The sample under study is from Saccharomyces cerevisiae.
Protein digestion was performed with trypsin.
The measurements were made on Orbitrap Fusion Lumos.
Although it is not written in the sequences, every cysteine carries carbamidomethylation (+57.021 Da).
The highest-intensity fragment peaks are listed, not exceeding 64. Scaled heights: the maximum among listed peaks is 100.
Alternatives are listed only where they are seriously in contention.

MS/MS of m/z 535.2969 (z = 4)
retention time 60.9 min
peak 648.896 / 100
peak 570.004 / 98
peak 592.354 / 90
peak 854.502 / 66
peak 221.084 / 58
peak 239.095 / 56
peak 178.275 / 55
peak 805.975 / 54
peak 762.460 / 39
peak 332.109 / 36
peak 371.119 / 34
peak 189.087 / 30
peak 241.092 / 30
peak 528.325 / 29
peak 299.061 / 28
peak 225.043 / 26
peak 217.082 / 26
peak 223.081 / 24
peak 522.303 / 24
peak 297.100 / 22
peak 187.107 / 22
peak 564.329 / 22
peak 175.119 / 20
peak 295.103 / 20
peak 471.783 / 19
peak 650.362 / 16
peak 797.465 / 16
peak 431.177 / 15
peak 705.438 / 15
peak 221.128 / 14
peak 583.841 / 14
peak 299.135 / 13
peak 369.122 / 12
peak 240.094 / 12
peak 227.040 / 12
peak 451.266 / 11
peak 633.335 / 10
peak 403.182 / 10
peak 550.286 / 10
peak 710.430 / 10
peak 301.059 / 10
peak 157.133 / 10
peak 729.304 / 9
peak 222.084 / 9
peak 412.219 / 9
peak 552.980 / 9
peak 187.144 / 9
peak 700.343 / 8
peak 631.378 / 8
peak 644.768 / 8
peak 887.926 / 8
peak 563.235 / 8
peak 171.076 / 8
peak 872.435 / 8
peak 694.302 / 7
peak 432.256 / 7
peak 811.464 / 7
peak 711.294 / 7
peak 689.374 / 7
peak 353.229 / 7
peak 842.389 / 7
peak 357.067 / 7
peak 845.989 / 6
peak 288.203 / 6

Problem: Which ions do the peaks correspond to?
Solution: 175.119 (y1 +R), 471.783 (y7^2), 528.325 (y8^2 +L), 592.354 (y9^2 +Q), 648.896 (y10^2 +L), 705.438 (y11^2 +I), 762.460 (y12^2 +N), 805.975 (y13^2 +S), 854.502 (y14^2 +P), 570.004 (y14^3), 217.082 (b2 +SE), 332.109 (b3 +D), 431.177 (b4 +V), 729.304 (b7 +PSN), 842.389 (b8 +I), 583.841 (y9-NH3^2), 797.465 (y13-NH3^2), 845.989 (y14-NH3^2), 711.294 (b7-H2O), 189.087 (a2), 403.182 (a4), 299.135 (internal PSN), 412.219 (internal PSNI)

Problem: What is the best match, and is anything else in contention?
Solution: SEDVPSNILQLLQQKNRR
Probability: 99%

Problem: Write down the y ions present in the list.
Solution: y1, y7, y8, y9, y10, y11, y12, y13 and y14.

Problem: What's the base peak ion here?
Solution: That's y10^2 at m/z 648.896, in other words the last 10 residues (LQLLQQKNRR), charge 2+.

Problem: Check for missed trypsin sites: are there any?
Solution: 2, located after K15 and R17.